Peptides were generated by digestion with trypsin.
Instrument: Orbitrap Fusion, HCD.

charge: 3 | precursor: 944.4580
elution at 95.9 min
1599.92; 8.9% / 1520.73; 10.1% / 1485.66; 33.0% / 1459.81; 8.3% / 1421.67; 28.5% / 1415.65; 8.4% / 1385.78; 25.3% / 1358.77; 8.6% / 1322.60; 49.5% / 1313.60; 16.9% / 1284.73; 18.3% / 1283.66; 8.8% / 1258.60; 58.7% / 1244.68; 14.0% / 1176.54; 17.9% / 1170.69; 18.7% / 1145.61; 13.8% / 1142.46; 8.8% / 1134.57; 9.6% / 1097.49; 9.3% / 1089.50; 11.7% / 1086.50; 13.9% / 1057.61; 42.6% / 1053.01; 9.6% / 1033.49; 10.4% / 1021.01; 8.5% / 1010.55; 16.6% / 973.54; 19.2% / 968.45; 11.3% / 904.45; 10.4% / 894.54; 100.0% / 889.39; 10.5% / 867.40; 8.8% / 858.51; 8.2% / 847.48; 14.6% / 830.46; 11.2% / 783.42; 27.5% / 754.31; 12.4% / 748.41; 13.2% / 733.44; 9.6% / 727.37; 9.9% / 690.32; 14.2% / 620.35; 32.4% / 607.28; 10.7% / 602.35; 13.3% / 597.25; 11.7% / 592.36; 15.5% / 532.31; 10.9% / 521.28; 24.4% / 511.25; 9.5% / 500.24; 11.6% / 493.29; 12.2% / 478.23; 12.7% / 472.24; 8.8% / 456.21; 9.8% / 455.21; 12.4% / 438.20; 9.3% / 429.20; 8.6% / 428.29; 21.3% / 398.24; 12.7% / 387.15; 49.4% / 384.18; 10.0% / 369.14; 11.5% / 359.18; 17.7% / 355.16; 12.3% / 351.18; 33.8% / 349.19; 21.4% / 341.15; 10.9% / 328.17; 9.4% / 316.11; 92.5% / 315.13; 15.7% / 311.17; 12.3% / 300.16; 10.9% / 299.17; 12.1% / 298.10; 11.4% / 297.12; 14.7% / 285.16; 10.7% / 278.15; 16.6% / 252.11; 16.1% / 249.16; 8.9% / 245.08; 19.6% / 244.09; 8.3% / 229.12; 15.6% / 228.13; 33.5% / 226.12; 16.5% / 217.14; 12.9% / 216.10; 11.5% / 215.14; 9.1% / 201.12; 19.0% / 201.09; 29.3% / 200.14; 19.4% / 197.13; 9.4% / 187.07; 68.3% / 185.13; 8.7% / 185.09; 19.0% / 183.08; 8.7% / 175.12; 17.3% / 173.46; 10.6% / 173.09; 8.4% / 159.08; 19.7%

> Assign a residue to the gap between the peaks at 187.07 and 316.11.
The spacing comes out at 129.04. That corresponds to glutamate (E), residue mass 129.04.

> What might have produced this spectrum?
ADEALNIGLVNHVYPQETLM(ox)EEAMK [near certain, 99%]

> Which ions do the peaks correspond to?
b3 (316.11) | b2 (187.07) | y11-CH4SO (1258.60) | y11 (1322.60) | b4 (387.15) | VNH internal (351.18) | y12 (1485.66) | y12-CH4SO (1421.67) | y3 (349.19) | a2 (159.08) | y2 (278.15) | y6-CH4SO (690.32) | LNIG internal (398.24) | y4 (478.23) | y6 (754.31) | PQE internal (355.16) | ALN internal (299.17) | b6-NH3 (597.25) | b5 (500.24) | b4-H2O (369.14) | b3-H2O (298.10) | y8 (968.45) | y5 (607.28) | NIG internal (285.16) | y8-CH4SO (904.45) | y9-CH4SO (1033.49) | y13-CH4SO (1520.73) | b7 (727.37) | PQET internal (456.21) | y18 2+ (1053.01) | y9 (1097.49) | a5 (472.24) | y7 (867.40) | DEAL internal (429.20) | y18-CH4SO 2+ (1021.01)
Probable co-eluting peptide: DLLSQEDIDGGLVGGASLK (2+), giving b2 (229.12) | y6 (532.31) | y10 (858.51) | y11 (973.54) | b10 (1086.50)